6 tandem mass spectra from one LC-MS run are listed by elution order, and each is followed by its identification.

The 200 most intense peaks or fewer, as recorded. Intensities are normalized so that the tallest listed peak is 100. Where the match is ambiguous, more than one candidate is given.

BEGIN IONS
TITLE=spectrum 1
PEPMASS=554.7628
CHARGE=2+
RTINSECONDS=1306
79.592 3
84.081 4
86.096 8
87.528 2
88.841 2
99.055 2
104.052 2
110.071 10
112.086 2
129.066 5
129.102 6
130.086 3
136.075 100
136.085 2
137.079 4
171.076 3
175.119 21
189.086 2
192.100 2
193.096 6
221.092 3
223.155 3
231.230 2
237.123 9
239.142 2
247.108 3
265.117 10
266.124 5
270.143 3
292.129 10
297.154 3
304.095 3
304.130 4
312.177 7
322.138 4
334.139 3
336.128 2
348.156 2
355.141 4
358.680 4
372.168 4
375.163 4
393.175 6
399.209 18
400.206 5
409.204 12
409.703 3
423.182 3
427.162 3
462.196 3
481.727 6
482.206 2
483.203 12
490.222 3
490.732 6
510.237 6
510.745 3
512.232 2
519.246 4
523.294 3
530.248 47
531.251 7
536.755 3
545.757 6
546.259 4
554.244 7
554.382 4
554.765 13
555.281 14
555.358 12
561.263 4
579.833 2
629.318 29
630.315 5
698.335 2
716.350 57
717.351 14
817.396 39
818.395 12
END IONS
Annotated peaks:
175.12 y1 +R
312.18 y2 +H
399.21 y3 +S
530.25 y4 +M
629.32 y5 +V
716.35 y6 +S
358.68 y6(2+)
817.40 y7 +T
409.20 y7(2+)
490.73 y8(2+) +Y
519.25 y9(2+) +G
129.07 b2 +AG
292.13 b3 +Y
393.18 b4 +T
698.34 y6-18
481.73 y8-18(2+)
510.24 y9-18(2+)
375.16 b4-18
462.20 b5-18
561.26 b6-18
545.76 p-18(2+)
554.77 p(2+)
171.08 internal TS-18
189.09 internal TS
193.10 internal GY-28
221.09 internal GY
237.12 internal YT-28
247.11 internal YT-18
265.12 internal YT
304.13 internal GYT-18
322.14 internal GYT
104.05 imm(M)
110.07 imm(H)
112.09 imm(R-17)
136.08 imm(Y)
137.08 imm(Y) 13C
409.70 y7(2+) 13C
531.25 y4 13C
546.26 p-18(2+) 13C
717.35 y6 13C
818.40 y7 13C
Proposed sequence: AGYTSVMSHR
How sure: very high
Formula: C46H73N15O15S
Calculated monoisotopic mass: 1107.5131 Da
Precursor mass error: -1.9 ppm

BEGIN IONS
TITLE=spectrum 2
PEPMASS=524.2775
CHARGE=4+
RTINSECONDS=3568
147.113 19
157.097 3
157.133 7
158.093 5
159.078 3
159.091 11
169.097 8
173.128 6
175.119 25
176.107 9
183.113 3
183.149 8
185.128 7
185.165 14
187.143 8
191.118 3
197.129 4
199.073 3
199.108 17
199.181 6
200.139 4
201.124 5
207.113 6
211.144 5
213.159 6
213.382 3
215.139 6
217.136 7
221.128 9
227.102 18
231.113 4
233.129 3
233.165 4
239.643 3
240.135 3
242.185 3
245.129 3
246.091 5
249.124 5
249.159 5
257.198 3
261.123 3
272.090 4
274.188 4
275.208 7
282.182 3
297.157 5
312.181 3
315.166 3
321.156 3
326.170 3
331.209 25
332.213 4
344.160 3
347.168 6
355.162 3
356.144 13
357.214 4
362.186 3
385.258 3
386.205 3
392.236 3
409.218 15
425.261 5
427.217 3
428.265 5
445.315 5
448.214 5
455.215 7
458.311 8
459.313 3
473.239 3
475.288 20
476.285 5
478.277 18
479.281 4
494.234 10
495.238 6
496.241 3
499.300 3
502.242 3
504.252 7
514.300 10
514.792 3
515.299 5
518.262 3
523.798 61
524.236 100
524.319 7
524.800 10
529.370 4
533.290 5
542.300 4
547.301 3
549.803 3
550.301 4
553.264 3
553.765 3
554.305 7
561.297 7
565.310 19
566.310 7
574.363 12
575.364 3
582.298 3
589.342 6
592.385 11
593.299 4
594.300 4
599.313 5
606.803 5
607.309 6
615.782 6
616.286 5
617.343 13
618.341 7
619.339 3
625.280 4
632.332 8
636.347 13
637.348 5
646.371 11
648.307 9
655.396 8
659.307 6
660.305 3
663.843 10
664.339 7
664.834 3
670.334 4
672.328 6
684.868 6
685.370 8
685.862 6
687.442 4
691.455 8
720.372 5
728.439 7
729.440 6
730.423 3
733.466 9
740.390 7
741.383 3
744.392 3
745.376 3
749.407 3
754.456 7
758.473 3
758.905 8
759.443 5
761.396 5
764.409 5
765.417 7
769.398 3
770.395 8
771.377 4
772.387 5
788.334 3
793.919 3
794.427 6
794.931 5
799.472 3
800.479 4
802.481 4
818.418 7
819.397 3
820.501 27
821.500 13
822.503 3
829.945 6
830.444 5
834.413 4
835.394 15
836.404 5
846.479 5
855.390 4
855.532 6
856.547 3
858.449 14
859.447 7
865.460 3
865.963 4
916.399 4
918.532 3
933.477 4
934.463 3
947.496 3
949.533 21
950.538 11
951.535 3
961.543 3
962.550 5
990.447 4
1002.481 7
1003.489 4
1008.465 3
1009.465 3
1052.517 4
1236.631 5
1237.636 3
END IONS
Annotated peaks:
175.12 y1 +R
274.19 y2 +V
331.21 y3 +G
478.28 y4 +F
239.64 y4(2+)
565.31 y5 +S
636.35 y6 +A
246.09 b2 +MN
625.28 b5 +LHE
788.33 b6 +Y
916.40 b7 +Q
615.78 b10(2+) +GKE
672.33 b11(2+) +I
158.09 y1-17
547.30 y5-18
858.45 y15-18(2+)
332.21 y3 13C
479.28 y4 13C
566.31 y5 13C
616.29 b10(2+) 13C
637.35 y6 13C
Proposed sequence: MNLHEYQGKEILASFGVR with an M+2 precursor
How sure: high
Formula: C93H146N26O27S
Calculated monoisotopic mass: 2091.0571 Da

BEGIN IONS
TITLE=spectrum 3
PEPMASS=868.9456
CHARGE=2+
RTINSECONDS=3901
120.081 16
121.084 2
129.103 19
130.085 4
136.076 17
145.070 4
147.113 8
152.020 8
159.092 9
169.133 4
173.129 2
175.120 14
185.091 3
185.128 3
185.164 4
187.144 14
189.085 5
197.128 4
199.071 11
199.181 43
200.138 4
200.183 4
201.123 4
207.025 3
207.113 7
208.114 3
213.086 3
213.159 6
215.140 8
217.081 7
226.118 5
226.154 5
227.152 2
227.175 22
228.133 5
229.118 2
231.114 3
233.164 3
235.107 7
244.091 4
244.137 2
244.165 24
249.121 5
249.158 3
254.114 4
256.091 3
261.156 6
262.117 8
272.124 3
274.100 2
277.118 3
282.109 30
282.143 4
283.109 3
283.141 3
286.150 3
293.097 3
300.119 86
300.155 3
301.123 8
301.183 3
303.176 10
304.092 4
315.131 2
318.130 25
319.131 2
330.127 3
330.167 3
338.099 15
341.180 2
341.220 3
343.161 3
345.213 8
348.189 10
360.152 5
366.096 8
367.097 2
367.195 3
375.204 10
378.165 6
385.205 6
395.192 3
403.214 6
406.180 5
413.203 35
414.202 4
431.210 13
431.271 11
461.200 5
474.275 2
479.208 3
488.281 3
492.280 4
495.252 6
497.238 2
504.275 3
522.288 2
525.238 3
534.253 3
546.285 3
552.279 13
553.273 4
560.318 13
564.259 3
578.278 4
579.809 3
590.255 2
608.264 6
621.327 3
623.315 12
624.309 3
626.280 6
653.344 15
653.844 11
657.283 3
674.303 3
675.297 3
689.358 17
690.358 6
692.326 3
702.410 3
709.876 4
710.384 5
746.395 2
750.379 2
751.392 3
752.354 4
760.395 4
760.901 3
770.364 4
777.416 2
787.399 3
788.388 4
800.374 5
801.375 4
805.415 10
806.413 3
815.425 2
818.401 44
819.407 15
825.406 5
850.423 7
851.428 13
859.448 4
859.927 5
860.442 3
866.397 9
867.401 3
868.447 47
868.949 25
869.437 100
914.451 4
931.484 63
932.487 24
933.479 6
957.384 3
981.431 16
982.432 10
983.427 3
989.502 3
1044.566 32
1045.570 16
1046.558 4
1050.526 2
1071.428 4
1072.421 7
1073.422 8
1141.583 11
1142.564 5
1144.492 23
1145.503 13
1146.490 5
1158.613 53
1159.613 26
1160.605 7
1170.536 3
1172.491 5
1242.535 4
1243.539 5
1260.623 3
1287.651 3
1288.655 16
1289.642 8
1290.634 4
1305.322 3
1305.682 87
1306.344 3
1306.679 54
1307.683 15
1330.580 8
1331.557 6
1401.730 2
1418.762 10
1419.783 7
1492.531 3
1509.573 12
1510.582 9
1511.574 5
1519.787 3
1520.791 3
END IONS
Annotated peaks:
175.12 y1 +R
303.18 y2 +Q
431.27 y3 +K
560.32 y4 +E
689.36 y5 +E
818.40 y6 +E
931.48 y7 +I
1044.57 y8 +L
1158.61 y9 +N
579.81 y9(2+)
1305.68 y10 +F
653.34 y10(2+)
1418.76 y11 +I
709.88 y11(2+)
1519.79 y12 +T
760.40 y12(2+)
217.08 b2 +DT
318.13 b3 +T
431.21 b4 +I
578.28 b5 +F
692.33 b6 +N
805.42 b7 +L
286.15 y2-17
914.45 y7-17
1141.58 y9-17
1287.65 y10-18
1288.66 y10-17
1401.73 y11-17
751.39 y12-18(2+)
199.07 b2-18
300.12 b3-18
413.20 b4-18
674.30 b6-18
675.30 b6-17
787.40 b7-18
788.39 b7-17
189.09 a2
777.42 a7
859.45 p-18(2+)
859.93 p-17(2+)
868.45 p(2+)
187.14 internal TI-28
197.13 internal TI-18
199.18 internal LI-28
200.14 internal NL-28
215.14 internal TI
227.18 internal LI
228.13 internal NL
262.12 internal FN
341.22 internal NLI
375.20 internal IFN
120.08 imm(F)
121.08 imm(F) 13C
200.18 internal LI-28 13C
301.12 b3-18 13C
319.13 b3 13C
653.84 y10(2+) 13C
690.36 y5 13C
710.38 y11(2+) 13C
760.90 y12(2+) 13C
806.41 b7 13C
819.41 y6 13C
868.95 p(2+) 13C
932.49 y7 13C
1045.57 y8 13C
1159.61 y9 13C
1306.68 y10 13C
1307.68 y10 13C2
1520.79 y12 13C
Proposed sequence: DTTIFNLIEEEKQR with an M+1 precursor
How sure: very high
Formula: C75H122N20O27
Calculated monoisotopic mass: 1734.8788 Da

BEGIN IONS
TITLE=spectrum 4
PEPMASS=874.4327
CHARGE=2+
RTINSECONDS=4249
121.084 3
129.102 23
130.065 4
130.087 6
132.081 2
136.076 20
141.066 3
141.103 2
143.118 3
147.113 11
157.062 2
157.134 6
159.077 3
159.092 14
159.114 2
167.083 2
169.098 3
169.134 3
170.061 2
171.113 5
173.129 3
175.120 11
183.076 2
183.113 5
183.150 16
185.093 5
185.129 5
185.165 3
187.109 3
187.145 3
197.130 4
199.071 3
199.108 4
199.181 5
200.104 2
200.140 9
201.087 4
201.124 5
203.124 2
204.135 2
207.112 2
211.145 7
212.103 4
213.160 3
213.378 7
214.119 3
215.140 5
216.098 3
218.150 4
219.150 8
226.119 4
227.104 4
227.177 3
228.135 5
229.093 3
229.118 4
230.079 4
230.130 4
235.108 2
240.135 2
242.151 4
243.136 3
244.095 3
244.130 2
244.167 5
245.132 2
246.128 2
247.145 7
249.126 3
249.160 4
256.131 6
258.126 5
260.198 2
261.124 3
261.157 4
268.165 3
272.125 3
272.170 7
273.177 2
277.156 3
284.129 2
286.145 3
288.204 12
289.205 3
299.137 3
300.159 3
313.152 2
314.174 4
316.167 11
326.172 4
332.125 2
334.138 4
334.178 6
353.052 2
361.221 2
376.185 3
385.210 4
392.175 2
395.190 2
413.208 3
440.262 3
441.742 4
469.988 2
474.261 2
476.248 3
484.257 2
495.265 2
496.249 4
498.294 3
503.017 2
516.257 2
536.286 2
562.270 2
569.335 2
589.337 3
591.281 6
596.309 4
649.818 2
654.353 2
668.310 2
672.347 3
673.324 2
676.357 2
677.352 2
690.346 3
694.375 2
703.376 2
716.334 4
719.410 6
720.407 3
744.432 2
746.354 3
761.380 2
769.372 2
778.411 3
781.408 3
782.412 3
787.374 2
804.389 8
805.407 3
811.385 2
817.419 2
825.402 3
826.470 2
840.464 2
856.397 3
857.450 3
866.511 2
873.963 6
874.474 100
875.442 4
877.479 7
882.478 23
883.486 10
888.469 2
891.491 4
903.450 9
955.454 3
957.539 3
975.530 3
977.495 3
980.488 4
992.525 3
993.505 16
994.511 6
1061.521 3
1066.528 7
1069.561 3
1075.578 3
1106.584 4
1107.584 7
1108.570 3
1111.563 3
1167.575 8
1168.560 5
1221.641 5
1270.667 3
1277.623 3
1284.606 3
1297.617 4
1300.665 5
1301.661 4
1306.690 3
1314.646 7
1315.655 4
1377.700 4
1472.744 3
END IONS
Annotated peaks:
147.11 y1 +K
204.14 y2 +G
261.16 y3 +G
376.19 y4 +D
591.28 y6 +SQ
690.35 y7 +V
804.39 y8 +N
903.45 y9 +V
1066.53 y10 +Y
1167.58 y11 +T
1314.65 y12 +F
247.15 b2 +VF
334.18 b3 +S
129.10 y1-18
130.09 y1-17
187.11 y2-17
244.13 y3-17
672.35 y7-18
673.32 y7-17
787.37 y8-17
1297.62 y12-17
316.17 b3-18
219.15 a2
230.08 internal DGG
136.08 imm(Y)
1315.66 y12 13C
Proposed sequence: VFSVFTYVNVSQDGGK with an M+1 precursor
How sure: high
Formula: C80H119N19O25
Calculated monoisotopic mass: 1745.8625 Da

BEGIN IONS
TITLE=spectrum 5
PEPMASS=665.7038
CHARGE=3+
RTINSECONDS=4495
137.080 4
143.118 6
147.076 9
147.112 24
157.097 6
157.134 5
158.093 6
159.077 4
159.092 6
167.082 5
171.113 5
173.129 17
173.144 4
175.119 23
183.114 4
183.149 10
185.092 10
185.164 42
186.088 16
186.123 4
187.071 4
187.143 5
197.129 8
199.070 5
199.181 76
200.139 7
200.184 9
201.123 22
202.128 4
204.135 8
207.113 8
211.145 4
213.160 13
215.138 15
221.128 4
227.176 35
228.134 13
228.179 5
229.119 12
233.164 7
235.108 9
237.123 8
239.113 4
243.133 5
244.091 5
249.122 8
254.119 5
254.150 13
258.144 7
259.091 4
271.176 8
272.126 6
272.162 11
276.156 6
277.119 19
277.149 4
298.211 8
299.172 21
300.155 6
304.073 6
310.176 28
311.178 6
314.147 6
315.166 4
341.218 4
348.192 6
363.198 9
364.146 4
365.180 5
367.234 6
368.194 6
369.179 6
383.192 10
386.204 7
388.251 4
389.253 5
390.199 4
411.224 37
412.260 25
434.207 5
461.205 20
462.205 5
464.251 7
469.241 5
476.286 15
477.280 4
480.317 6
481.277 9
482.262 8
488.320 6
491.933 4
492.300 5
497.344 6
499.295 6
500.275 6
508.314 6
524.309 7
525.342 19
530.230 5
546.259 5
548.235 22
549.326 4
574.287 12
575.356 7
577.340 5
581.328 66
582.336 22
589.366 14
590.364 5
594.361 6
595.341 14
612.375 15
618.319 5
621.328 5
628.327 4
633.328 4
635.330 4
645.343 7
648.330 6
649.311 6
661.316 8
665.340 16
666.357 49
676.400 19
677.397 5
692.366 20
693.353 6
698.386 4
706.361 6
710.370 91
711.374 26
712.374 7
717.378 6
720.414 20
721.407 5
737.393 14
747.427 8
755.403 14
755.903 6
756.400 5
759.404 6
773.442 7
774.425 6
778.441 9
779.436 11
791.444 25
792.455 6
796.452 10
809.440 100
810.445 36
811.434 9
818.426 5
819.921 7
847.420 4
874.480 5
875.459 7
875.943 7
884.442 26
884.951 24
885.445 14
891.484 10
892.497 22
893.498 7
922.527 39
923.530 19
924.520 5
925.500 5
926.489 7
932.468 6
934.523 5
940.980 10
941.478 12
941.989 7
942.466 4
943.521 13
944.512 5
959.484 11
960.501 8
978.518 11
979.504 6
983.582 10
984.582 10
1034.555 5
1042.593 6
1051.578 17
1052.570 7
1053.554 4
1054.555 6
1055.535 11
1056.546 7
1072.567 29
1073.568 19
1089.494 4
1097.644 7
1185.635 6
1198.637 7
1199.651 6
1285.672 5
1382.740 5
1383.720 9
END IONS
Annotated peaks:
147.11 y1 +K
310.18 y2 +Y
411.22 y3 +T
524.31 y4 +L
581.33 y5 +G
710.37 y6 +E
809.44 y7 +V
922.53 y8 +I
1051.58 y9 +E
1198.64 y10 +F
1285.67 y11 +S
1382.74 y12 +P
227.18 b2 +IL
298.21 b3 +A
412.26 b4 +N
525.34 b5 +I
612.38 b6 +S
796.45 b8 +PS
943.52 b9 +F
1072.57 b10 +E
1185.64 b11 +I
147.08 y2-17(2+)
692.37 y6-18
693.35 y6-17
1034.56 y9-17
875.46 y16-18(2+)
875.94 y16-17(2+)
508.31 b5-17
594.36 b6-18
595.34 b6-17
778.44 b8-18
779.44 b8-17
925.50 b9-18
926.49 b9-17
1054.56 b10-18
1055.54 b10-17
199.18 a2
497.34 a5
143.12 internal GL-28
157.10 internal SP-28
158.09 internal AN-28
159.08 internal EG-28
167.08 internal SP-18
171.11 internal GL
173.13 internal IS-28
183.11 internal IS-18
185.09 internal SP
185.16 internal IV-28
186.09 internal AN
187.07 internal EG
187.14 internal LT-28
197.13 internal LT-18
200.14 internal NI-28
201.12 internal IS
207.11 internal SF-28
213.16 internal IV
215.14 internal LT
228.13 internal NI
229.12 internal VE
235.11 internal SF
243.13 internal EI
249.12 internal FE-28
254.15 internal GLT-18
272.13 internal SPS
272.16 internal GLT
277.12 internal FE
299.17 internal LAN
300.16 internal EGL
315.17 internal NIS
386.20 internal ANIS
461.21 internal PSFE
574.29 internal PSFEI
200.18 a2 13C
202.13 internal IS 13C
228.18 b2 13C
311.18 y2 13C
462.21 internal PSFE 13C
582.34 y5 13C
711.37 y6 13C
712.37 y6 13C2
810.45 y7 13C
923.53 y8 13C
1056.55 b10-17 13C
1073.57 b10 13C
Proposed sequence: ILANISPSFEIVEGLTYK with an M+1 precursor
How sure: very high
Formula: C93H148N20O28
Calculated monoisotopic mass: 1993.0772 Da

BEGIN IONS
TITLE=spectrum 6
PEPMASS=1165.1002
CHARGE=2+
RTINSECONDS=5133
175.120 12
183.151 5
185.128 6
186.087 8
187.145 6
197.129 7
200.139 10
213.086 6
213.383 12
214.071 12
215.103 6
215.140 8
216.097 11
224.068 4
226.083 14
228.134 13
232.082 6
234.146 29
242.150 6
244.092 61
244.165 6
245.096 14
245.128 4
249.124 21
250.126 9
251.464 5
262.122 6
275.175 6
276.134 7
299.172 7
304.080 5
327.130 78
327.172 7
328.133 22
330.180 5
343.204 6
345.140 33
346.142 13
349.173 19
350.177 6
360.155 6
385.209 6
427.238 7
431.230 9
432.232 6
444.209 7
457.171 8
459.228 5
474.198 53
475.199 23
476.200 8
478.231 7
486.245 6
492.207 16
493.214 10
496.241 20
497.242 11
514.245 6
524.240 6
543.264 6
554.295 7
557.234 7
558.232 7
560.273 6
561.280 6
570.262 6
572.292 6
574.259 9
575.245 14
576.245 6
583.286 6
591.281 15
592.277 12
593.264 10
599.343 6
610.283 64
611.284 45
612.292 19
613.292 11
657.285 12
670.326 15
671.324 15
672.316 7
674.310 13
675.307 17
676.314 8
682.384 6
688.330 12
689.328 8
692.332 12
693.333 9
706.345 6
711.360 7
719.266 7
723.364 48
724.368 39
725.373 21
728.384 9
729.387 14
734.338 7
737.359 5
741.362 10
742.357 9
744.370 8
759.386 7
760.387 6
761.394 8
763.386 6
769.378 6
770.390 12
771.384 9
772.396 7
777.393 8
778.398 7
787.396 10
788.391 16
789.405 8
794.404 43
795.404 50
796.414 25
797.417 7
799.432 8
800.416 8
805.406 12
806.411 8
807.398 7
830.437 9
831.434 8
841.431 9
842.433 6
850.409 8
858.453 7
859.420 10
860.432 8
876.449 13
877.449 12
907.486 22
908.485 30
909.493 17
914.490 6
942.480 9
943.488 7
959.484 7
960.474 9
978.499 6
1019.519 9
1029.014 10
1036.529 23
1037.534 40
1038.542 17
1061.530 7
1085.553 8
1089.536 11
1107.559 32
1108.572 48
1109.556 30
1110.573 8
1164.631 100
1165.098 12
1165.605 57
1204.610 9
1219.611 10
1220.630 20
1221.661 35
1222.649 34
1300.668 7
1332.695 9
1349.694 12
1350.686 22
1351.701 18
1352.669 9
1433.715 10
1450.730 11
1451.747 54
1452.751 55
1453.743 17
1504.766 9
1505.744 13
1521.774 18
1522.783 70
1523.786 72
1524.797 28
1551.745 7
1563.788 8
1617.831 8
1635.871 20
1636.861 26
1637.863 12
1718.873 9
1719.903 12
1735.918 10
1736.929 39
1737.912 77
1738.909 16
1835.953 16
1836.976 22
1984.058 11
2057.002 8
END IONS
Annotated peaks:
234.15 y2 +SK
349.17 y3 +D
496.24 y4 +F
610.28 y5 +N
723.36 y6 +I
794.40 y7 +A
907.49 y8 +L
1036.53 y9 +E
1107.56 y10 +A
554.30 y10(2+)
1220.63 y11 +L
1349.69 y12 +E
1450.73 y13 +T
1521.77 y14 +A
761.39 y14(2+)
1735.92 y16 +TL
244.09 b2 +NE
345.14 b3 +T
492.21 b4 +F
591.28 b5 +V
692.33 b6 +T
805.41 b7 +L
876.45 b8 +A
1219.61 b11 +TEL
478.23 y4-18
593.26 y5-17
706.35 y6-17
1019.52 y9-17
1433.72 y13-17
1504.77 y14-17
1617.83 y15-17
1718.87 y16-17
226.08 b2-18
327.13 b3-18
474.20 b4-18
574.26 b5-17
674.31 b6-18
675.31 b6-17
787.40 b7-18
788.39 b7-17
859.42 b8-17
959.48 b9-18
960.47 b9-17
216.10 a2
185.13 internal LA
187.15 internal TL-28
197.13 internal TL-18
200.14 internal IN-28
215.14 internal TL
228.13 internal IN
249.12 internal TF
299.17 internal AIN
385.21 internal AELA
245.10 b2 13C
250.13 internal TF 13C
328.13 b3-18 13C
346.14 b3 13C
350.18 y3 13C
475.20 b4-18 13C
476.20 b4-18 13C2
493.21 b4 13C
497.24 y4 13C
611.28 y5 13C
612.29 y5 13C2
613.29 y5 13C3
676.31 b6-17 13C
693.33 b6 13C
724.37 y6 13C
725.37 y6 13C2
795.40 y7 13C
796.41 y7 13C2
797.42 y7 13C3
806.41 b7 13C
877.45 b8 13C
908.49 y8 13C
909.49 y8 13C2
1037.53 y9 13C
1038.54 y9 13C2
1108.57 y10 13C
1350.69 y12 13C
1351.70 y12 13C2
1522.78 y14 13C
1523.79 y14 13C2
1524.80 y14 13C3
1736.93 y16 13C
Proposed sequence: NETFVTLATELAELAINFDSK with an M+3 precursor
How sure: very high
Formula: C104H164N24O36
Calculated monoisotopic mass: 2325.1740 Da

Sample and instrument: The sample is from Maribacter sp. MAR_2009_72. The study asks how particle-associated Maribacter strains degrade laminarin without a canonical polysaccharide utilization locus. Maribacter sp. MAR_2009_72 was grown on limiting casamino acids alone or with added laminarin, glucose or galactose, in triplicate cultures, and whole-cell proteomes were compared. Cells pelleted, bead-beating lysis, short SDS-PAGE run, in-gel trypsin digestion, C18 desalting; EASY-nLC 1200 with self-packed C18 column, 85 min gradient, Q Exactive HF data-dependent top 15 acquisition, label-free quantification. The peptides result from digestion with trypsin. Spectra from Q Exactive HF, fragmentation method HCD.